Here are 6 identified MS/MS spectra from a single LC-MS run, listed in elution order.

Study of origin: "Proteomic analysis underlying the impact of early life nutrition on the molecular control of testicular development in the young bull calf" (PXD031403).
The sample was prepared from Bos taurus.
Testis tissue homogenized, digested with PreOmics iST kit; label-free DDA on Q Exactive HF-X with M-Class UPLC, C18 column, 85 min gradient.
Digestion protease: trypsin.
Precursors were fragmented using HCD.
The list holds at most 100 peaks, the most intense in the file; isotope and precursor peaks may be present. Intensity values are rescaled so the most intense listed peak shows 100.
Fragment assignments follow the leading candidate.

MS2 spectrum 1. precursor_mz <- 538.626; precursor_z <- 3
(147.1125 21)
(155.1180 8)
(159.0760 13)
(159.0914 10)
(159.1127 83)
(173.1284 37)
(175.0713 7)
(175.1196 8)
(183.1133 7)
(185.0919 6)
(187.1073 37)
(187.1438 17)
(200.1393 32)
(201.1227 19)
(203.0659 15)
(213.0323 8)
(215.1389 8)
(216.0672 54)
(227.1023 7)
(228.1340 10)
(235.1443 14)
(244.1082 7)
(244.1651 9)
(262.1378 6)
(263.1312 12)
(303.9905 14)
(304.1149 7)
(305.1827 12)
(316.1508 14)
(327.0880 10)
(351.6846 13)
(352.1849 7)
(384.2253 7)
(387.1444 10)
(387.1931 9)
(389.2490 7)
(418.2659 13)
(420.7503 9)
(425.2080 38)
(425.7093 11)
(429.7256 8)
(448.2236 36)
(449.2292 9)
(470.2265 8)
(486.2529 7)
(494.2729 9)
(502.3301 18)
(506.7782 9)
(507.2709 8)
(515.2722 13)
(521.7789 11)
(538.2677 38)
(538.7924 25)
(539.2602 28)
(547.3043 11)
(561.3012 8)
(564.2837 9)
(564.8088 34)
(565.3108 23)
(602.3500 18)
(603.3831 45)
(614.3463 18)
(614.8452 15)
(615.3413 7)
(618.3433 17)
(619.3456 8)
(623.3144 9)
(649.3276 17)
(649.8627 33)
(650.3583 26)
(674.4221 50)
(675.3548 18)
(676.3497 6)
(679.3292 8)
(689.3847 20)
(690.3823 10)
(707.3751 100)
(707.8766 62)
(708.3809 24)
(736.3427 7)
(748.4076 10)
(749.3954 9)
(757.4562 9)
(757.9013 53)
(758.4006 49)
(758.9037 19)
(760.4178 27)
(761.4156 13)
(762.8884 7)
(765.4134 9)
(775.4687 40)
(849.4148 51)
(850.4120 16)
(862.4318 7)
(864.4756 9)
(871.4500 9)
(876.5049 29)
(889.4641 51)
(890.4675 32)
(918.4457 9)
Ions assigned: y1 175.12 | y6(2+) 351.68 | y9(2+) 515.27 | y10(2+) 564.81 | y11(2+) 614.35 | y12(2+) 649.86 | y13(2+) 707.38 | y14(2+) 757.90 | b2 201.12 | b3 316.15 | b4 387.19 | b5 486.25 | y14-NH3(2+) 749.40 | b2-H2O 183.11 | a2 173.13 | y6(2+) 13C 352.18 | y10(2+) 13C 565.31 | y11(2+) 13C 614.85 | y11(2+) 13C2 615.34 | y12(2+) 13C 650.36 | y13(2+) 13C 707.88 | y13(2+) 13C2 708.38 | y14(2+) 13C 758.40 | y14(2+) 13C2 758.90
Leading candidate: VTDAVVLVDREQGGR
P(correct): 99%
Alternative assignments: none
Chemical formula: C67H116N22O24; Monoisotopic mass: 1612.8533 Da; Bonds covered: 8 of 14; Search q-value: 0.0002; Species: Bos taurus
Apparently also in the isolation window: SVEAAAELSAK/2 at m/z 538.29, with y1 147.11 | b2 187.11 | y3 305.18 | y4 418.27 | y5 547.30 | y6 618.34 | y7 689.38 | y8 760.42 | y9 889.46

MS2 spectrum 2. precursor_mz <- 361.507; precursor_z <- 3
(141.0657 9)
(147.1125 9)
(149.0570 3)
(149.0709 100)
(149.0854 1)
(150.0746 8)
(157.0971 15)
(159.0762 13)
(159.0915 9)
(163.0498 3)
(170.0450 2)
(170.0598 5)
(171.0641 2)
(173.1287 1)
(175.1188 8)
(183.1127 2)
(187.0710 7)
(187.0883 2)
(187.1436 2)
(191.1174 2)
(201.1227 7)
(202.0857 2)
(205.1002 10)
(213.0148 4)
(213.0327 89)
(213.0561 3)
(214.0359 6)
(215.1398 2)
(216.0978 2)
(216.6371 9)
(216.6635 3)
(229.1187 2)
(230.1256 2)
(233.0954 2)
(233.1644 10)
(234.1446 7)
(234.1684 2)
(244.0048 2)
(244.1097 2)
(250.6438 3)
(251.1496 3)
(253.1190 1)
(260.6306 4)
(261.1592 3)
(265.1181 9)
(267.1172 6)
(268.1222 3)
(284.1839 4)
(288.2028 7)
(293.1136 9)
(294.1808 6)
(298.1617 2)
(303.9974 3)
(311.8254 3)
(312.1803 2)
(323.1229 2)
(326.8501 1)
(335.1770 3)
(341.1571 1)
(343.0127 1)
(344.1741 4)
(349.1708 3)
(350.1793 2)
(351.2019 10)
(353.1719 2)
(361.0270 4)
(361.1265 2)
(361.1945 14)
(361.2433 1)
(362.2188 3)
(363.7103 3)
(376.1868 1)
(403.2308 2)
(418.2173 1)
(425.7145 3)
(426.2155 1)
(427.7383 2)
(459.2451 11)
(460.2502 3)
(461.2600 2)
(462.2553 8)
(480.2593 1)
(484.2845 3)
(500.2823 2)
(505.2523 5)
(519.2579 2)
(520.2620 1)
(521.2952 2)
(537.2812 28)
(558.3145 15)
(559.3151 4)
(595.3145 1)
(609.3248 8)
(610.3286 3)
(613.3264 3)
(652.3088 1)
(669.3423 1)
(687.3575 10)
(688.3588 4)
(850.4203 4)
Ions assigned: y1 175.12 | y2 312.18 | y3 459.25 | y3(2+) 230.13 | y4 558.31 | y5 687.36 | y6 850.42 | y6(2+) 425.71 | b2 233.10 | y5-H2O 669.34 | y5-H2O(2+) 335.18 | a2 205.10 | y6(2+) 13C 426.22 | y3 13C 460.25 | y4 13C 559.32 | y5 13C 688.36
Leading candidate: TMYEVFHR
P(correct): 90%
Alternative assignments: none
Chemical formula: C49H71N13O13S; Monoisotopic mass: 1081.5015 Da; Bonds covered: 6 of 7; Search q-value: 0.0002; Species: Bos taurus

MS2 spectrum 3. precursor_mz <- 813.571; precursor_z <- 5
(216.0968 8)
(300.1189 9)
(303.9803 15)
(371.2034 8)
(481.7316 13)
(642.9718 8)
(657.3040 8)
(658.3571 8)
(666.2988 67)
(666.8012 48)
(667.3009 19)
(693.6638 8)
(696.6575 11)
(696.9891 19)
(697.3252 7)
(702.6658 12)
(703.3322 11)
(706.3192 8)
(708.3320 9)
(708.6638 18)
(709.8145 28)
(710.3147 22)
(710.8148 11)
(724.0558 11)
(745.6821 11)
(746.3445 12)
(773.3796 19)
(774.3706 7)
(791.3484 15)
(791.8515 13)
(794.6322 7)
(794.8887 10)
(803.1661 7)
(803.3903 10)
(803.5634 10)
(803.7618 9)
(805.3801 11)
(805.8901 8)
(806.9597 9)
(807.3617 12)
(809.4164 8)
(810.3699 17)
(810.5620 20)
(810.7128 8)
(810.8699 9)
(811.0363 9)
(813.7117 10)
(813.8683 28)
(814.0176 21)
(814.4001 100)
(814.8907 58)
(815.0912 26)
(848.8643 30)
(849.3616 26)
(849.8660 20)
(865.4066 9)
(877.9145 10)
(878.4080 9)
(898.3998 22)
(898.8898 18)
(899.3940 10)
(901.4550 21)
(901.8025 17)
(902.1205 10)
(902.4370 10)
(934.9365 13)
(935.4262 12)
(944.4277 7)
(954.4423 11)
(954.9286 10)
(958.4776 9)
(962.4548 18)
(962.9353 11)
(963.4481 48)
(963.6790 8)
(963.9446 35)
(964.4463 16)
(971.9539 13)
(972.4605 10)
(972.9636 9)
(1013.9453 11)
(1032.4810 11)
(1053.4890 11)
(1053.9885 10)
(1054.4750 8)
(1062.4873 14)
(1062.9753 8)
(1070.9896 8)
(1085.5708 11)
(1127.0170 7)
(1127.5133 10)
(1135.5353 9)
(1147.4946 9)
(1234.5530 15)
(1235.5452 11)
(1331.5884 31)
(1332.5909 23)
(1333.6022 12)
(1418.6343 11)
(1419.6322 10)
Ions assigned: y3 371.20 | y6 658.36 | y7 773.38 | y8 901.46 | y9 1032.48 | y10 1147.49 | y11 1234.55 | y12 1331.59 | y12(2+) 666.30 | y13 1418.63 | y13(2+) 709.81 | y14(2+) 791.35 | y15(2+) 848.86 | y16(2+) 898.40 | y12-H2O(2+) 657.30 | b19-H2O(2+) 962.45 | b19-NH3(2+) 962.94 | int SPD 300.12 | y12(2+) 13C 666.80 | y12(2+) 13C2 667.30 | y13(2+) 13C 710.31 | y13(2+) 13C2 710.81 | y14(2+) 13C 791.85 | y15(2+) 13C 849.36 | y15(2+) 13C2 849.87 | y12 13C 1332.59 | y12 13C2 1333.60 | y13 13C 1419.63
Leading candidate: (-17.03)-QSPDHPTVGAGM(+15.99)LHITENGPTEVDYSPSDMQDSSLSHK
P(correct): 90%
Alternative assignments: none
Chemical formula: C170H259N47O65S2; Monoisotopic mass: 4062.7848 Da; Bonds covered: 12 of 37; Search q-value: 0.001; Species: Bos taurus

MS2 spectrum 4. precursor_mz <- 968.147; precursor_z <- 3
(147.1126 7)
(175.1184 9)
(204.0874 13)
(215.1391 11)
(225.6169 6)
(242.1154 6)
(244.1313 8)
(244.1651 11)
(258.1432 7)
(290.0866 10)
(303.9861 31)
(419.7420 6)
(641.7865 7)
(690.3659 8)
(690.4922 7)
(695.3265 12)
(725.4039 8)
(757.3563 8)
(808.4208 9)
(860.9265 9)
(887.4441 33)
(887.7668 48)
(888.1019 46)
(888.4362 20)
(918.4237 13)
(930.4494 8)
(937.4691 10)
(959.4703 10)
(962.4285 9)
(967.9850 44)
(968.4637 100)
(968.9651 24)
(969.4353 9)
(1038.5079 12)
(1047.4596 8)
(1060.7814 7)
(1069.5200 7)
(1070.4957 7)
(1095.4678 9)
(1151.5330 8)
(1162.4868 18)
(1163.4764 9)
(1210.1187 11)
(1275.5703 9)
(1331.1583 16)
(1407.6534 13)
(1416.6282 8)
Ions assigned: y1 147.11 | y9 1151.53 | y11(2+) 695.33 | y13(2+) 808.42 | y16(2+) 959.47 | y18(2+) 1038.51 | y21(2+) 1210.12 | y2-NH3 244.13 | a2 215.14
Leading candidate: ELPGSTELTGSTNLITHYNLEHAYNK
P(correct): 90%
Alternative assignments: none
Chemical formula: C127H196N34O44; Monoisotopic mass: 2901.4145 Da; Bonds covered: 7 of 25; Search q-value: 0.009; Species: Bos taurus

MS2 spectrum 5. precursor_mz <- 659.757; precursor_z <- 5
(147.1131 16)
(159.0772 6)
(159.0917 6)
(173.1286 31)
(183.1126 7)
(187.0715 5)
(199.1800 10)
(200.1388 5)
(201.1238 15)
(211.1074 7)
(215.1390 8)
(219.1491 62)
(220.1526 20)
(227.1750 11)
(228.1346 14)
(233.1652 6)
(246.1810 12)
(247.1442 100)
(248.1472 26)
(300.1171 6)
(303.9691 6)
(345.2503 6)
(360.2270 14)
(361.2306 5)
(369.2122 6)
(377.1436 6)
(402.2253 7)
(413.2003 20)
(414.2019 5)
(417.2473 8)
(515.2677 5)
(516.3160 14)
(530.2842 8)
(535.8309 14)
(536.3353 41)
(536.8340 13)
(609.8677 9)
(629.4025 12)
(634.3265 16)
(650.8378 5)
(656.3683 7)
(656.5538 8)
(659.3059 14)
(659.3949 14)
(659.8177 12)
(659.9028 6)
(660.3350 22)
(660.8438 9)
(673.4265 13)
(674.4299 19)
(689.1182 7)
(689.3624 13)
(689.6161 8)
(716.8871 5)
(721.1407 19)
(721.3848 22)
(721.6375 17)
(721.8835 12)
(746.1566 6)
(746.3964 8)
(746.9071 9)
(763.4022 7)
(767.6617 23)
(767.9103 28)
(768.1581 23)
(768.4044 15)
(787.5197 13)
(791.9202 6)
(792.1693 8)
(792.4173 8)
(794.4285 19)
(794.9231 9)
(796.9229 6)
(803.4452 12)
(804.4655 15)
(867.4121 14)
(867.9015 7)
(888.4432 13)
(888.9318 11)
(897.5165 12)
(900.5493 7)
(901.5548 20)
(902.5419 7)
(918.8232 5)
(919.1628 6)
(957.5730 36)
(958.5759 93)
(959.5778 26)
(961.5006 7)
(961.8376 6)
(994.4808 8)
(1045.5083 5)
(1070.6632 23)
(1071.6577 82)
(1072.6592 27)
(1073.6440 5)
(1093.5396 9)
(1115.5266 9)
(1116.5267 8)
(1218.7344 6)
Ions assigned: y1 147.11 | y6 656.37 | y7 803.45 | y7(2+) 402.23 | y13(2+) 689.36 | y15(2+) 794.43 | b2 228.13 | b2-NH3 211.11 | a2 200.14 | y15(2+) 13C 794.92
Leading candidate: LNSVQSSERPLFLVHPIEGSTTVFHSLATK
P(correct): 90%
Alternative assignments: none
Chemical formula: C148H236N40O45; Monoisotopic mass: 3293.7408 Da; Bonds covered: 6 of 29; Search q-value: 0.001; Species: Bos taurus
Apparently also in the isolation window: VFIGNLNTLVVK/2 at m/z 658.90, with y2 246.18 | b2 247.14 | y3 345.25 | b3 360.23 | y6 673.43 | y8 900.55 | y9 957.57 | y10 1070.66

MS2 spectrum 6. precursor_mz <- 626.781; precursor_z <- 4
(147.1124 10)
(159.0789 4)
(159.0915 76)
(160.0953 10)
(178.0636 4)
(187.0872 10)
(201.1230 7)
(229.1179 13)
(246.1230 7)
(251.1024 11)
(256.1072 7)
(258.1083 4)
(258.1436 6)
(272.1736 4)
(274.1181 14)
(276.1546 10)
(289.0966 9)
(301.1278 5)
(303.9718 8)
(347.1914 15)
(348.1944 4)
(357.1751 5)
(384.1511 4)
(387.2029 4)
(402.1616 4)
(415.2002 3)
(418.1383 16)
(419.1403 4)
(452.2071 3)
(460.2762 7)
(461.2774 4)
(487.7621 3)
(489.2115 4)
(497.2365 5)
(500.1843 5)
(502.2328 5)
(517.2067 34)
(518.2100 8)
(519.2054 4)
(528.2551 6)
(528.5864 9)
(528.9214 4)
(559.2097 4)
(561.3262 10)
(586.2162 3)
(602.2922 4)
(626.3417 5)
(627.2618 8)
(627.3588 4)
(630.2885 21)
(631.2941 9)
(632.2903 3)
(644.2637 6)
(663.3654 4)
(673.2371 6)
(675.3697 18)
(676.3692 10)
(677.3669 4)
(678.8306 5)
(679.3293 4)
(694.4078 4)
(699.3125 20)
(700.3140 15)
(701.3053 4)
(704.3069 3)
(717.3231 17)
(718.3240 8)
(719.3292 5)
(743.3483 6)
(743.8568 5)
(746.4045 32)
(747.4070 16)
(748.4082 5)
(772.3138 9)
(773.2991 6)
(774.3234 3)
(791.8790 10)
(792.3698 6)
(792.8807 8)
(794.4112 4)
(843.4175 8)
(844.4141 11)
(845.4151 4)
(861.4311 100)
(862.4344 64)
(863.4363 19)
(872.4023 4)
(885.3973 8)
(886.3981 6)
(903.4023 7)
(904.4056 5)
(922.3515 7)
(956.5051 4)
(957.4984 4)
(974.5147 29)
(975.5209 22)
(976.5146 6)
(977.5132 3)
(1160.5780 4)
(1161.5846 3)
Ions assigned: y1 147.11 | y2 276.15 | y10(2+) 678.83 | y11(2+) 743.35 | y12(2+) 791.88 | y12(3+) 528.26 | b7 922.35 | y2-H2O 258.14 | a2 251.10 | imm W 159.09 | imm W 13C 160.10 | y12(3+) 13C 528.59 | y12(3+) 13C2 528.92 | y10(2+) 13C 679.33 | y11(2+) 13C 743.86
Leading candidate: DYYHDLDPEEARDWLYFEK
P(correct): 90%
Alternative assignments: none
Chemical formula: C116H154N26O37; Monoisotopic mass: 2503.0968 Da; Bonds covered: 5 of 18; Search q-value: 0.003; Species: Bos taurus